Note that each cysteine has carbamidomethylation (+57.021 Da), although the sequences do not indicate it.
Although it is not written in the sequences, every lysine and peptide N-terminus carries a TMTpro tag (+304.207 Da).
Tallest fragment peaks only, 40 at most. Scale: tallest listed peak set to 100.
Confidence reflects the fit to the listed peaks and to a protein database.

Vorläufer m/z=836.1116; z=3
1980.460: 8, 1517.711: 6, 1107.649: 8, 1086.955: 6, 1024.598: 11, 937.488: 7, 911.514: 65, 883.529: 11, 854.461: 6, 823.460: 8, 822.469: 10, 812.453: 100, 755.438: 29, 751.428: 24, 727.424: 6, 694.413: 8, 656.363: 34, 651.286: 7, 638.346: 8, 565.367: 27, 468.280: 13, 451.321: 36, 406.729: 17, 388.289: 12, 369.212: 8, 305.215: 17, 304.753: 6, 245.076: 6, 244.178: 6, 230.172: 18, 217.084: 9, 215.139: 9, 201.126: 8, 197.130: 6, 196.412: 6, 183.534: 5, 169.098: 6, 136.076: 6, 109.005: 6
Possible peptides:
* YSTVGVITVTDEDAGENK - high, 99%
Mods: only the fixed ones
Formula: C96[13C]14H178N22[15N]4O39
Calculated monoisotopic mass: 2505.3096 Da
Share of listed intensity explained: 77%
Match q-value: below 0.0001
From protein: Protocadherin 9 (Pcdh9, F8VPK8)
Taxon: Mus musculus
Neutral mass: 2505.313 Da
Interpreted peaks:
1980.460: 8 "n/a", 1517.711: 6 "n/a", 1107.649: 8 "b8-H2O", 1086.955: 6 "n/a", 1024.598: 11 "b7", 937.488: 7 "y6", 911.514: 65 "b6", 883.529: 11 "a6", 854.461: 6 "n/a", 823.460: 8 "n/a", 822.469: 10 "y5", 812.453: 100 "b5", 755.438: 29 "b4", 751.428: 24 "y4", 727.424: 6 "n/a", 694.413: 8 "y3", 656.363: 34 "b3", 651.286: 7 "n/a", 638.346: 8 "b3-H2O", 565.367: 27 "y2", 468.280: 13 "b1", 451.321: 36 "y1", 406.729: 17 "n/a", 388.289: 12 "n/a", 369.212: 8 "n/a", 305.215: 17 "tag ion", 304.753: 6 "n/a", 245.076: 6 "int DE", 244.178: 6 "n/a", 230.172: 18 "n/a", 217.084: 9 "int TD", 215.139: 9 "int IT", 201.126: 8 "int TV", 197.130: 6 "int IT-H2O", 196.412: 6 "n/a", 183.534: 5 "n/a", 169.098: 6 "n/a", 136.076: 6 "imm Y", 109.005: 6 "n/a"

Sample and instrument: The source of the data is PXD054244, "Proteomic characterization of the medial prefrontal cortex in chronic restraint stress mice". Sample source (organism): Mus musculus. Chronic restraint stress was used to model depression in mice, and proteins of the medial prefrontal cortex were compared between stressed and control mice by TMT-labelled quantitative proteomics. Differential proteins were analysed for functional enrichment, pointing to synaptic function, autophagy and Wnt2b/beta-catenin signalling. Conditions of this sample: material: medial prefrontal cortex. The digest was prepared with trypsin. Data were collected on Orbitrap Fusion Lumos.